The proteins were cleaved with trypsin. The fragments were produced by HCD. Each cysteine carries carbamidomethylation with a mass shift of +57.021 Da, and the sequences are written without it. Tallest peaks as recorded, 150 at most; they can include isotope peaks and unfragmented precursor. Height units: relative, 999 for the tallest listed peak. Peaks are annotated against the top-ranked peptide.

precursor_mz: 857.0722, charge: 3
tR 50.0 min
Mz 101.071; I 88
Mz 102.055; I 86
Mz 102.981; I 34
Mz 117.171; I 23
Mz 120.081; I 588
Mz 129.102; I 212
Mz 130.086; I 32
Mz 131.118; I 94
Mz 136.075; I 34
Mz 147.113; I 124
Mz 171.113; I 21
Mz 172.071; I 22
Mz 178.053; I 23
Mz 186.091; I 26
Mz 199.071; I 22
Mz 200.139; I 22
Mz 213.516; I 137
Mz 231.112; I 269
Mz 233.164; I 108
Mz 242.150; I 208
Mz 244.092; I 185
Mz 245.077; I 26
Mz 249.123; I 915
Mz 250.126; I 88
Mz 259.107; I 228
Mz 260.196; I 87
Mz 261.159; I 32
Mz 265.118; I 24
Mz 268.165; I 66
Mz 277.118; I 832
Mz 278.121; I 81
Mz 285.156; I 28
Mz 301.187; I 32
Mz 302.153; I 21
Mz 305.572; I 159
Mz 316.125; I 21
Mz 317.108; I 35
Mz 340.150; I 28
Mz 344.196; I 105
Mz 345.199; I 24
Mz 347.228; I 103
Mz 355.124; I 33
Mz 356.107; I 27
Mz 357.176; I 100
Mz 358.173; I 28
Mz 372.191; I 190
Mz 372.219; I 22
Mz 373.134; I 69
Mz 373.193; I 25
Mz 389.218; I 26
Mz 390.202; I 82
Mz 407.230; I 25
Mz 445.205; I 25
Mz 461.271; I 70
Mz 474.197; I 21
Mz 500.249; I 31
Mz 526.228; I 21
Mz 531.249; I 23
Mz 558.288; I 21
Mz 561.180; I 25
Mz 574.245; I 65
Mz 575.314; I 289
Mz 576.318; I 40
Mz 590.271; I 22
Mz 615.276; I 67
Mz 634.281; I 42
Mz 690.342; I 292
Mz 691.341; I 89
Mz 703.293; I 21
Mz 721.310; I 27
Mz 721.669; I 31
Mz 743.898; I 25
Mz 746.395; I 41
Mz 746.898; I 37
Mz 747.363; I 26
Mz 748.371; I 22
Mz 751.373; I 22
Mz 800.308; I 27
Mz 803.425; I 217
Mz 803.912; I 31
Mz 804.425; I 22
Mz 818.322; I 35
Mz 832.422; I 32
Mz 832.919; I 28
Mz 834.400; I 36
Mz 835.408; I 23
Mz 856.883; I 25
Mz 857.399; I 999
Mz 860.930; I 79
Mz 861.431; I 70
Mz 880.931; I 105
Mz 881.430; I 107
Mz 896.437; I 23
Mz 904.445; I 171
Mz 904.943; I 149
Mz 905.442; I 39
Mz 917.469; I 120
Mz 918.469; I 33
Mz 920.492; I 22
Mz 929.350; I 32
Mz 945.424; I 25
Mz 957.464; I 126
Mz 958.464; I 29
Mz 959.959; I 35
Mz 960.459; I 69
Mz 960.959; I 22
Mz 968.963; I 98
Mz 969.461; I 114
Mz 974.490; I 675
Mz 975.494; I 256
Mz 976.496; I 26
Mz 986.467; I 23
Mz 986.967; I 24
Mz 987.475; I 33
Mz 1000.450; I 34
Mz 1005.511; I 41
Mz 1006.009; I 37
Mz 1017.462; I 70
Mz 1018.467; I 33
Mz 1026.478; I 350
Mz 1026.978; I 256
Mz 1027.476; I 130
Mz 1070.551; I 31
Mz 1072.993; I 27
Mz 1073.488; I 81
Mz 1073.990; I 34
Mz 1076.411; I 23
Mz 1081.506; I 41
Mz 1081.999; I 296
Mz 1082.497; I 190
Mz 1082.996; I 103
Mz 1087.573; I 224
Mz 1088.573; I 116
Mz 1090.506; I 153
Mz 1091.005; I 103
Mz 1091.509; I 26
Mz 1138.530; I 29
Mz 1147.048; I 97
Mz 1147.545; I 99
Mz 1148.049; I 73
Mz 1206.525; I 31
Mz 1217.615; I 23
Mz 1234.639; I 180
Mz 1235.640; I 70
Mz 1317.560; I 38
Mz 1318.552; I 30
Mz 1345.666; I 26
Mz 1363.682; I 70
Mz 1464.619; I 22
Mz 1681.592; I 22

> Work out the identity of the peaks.
immonium Q	101.071
a1	102.055
immonium F	120.081
y1-18	129.102
y1-17	130.086
y1	147.113
int(LG)	171.113
int(GN)	172.071
int(FI-28)	233.164
int(IQ)	242.150
int(QD)	244.092
int(DE)	245.077
a2	249.123
a2 iso1	250.126
b2-18	259.107
y2	260.196
int(FI)	261.159
b2	277.118
b2 iso1	278.121
int(LGN)	285.156
int(NNS)	316.125
int(SGGD)	317.108
y3	347.228
int(QDE-18)	355.124
int(IQD)	357.176
int(GGDK)	358.173
b3-18	372.191
int(QDE)	373.134
b3-18 iso1	373.193
int(FIQ)	389.218
b3	390.202
y4	461.271
b4-18	500.249
y5-17	558.288
y5	575.314
y5 iso1	576.318
b5-18	615.276
y6	690.342
y6 iso1	691.341
y13^2	746.395
y13^2 iso1	746.898
y7	803.425
y14^2	803.912
y7 iso1	804.425
y15^2	832.422
y15^2 iso1	832.919
y16^2	860.930
y16^2 iso1	861.431
y17^2	904.445
y17^2 iso1	904.943
y17^2 iso2	905.442
y8	917.469
y8 iso1	918.469
y9-17	957.464
y9-17 iso1	958.464
y18-18^2	959.959
y18-17^2	960.459
y18-17^2 iso1	960.959
y18^2	968.963
y18^2 iso1	969.461
y9	974.490
y9 iso1	975.494
y9 iso2	976.496
y19^2	1026.478
y19^2 iso1	1026.978
y19^2 iso2	1027.476
y10-17	1070.551
y20-18^2	1081.506
y20-17^2	1081.999
y20-17^2 iso1	1082.497
y20-17^2 iso2	1082.996
y10	1087.573
y10 iso1	1088.573
y20^2	1090.506
y20^2 iso1	1091.005
y20^2 iso2	1091.509
y21-17^2	1138.530
y21^2	1147.048
y21^2 iso1	1147.545
y21^2 iso2	1148.049
b11	1206.525
y11-17	1217.615
y11	1234.639
y11 iso1	1235.640
b12-18	1317.560
y12-18	1345.666
y12	1363.682
b13-18	1464.619

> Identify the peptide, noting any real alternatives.
- EFIQDESGGDKEFLGNLDNNSLK (0.99)

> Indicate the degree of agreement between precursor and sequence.
Since the calculated m/z is 857.0733, the error works out to -1.3 ppm.

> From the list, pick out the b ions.
b2, b3 and b11.

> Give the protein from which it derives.
Lactadherin (Mfge8, P21956), residues 248 to 270.

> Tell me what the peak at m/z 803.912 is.
m/z 803.912 = y14^2; the last 14 residues (DKEFLGNLDNNSLK), charge 2+.